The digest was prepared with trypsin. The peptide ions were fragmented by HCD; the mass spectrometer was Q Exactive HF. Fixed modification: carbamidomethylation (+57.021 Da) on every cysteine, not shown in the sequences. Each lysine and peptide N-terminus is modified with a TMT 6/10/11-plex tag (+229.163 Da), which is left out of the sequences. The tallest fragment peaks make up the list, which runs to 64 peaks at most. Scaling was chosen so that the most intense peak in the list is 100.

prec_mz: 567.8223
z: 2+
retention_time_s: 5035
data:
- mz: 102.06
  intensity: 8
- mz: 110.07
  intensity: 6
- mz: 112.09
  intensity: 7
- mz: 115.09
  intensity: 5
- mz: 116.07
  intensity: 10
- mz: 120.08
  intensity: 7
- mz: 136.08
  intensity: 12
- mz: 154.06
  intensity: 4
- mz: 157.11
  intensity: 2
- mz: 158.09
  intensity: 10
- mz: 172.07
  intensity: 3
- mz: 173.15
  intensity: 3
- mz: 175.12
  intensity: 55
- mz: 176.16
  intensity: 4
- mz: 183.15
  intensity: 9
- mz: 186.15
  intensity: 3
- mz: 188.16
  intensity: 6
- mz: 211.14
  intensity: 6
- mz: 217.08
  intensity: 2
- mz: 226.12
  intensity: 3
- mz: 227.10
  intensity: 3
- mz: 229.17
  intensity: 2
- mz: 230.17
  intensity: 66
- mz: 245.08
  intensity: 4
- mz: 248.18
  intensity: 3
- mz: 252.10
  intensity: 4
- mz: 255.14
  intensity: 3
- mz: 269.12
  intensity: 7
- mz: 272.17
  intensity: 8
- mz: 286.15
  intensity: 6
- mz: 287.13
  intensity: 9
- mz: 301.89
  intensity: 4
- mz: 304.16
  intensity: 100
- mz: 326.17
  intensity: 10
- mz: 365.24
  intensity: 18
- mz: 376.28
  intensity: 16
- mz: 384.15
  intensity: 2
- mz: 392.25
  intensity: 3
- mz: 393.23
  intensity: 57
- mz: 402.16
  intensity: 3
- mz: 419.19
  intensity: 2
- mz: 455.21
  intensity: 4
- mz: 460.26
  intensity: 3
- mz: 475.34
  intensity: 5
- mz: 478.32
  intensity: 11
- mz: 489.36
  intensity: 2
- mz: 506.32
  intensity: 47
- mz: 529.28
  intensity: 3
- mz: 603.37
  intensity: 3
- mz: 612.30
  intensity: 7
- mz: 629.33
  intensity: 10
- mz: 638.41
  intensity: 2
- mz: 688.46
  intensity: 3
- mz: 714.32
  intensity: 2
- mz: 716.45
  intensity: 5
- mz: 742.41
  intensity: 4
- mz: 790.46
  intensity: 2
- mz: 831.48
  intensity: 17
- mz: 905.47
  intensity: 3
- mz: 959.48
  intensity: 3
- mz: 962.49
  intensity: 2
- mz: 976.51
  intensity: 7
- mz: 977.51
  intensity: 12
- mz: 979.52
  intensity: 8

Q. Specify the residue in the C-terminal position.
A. It is arginine (R).

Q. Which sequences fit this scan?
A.
  YLPLDER (very high, 99%)

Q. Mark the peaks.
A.
| m/z | ion |
|---|---|
| 304.16 | y2 |
| 230.17 | tag ion |
| 393.23 | b1 |
| 175.12 | y1 |
| 506.32 | b2 |
| 365.24 | a1 |
| 831.48 | b5 |
| 136.08 | imm. Y |
| 478.32 | a2 |
| 158.09 | y1-NH3 |
| 326.17 | internal-PLD |
| 629.33 | y5 |
| 287.13 | y2-NH3 |
| 183.15 | internal-LP-CO |
| 102.06 | imm. E |
| 612.30 | y5-NH3 |
| 112.09 | imm. R-NH3 |
| 286.15 | y2-H2O |
| 211.14 | internal-LP |
| 716.45 | b4 |
| 742.41 | y6 |
| 245.08 | internal-DE |
| 455.21 | internal-PLDE |
| 688.46 | a4 |
| 402.16 | y3-NH3 |
| 603.37 | b3 |
| 419.19 | y3 |
| 157.11 | y1-H2O |
| 217.08 | internal-DE-CO |

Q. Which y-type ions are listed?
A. y1, y2, y3, y5 and y6.

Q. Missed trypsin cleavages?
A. Count: 0.

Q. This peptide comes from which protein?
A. Arachidonate--CoA ligase (Slc27a1, Q3TN26), residues 611 to 617.

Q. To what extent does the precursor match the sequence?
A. The deviation from the calculated m/z of 567.8215 is +1.5 ppm.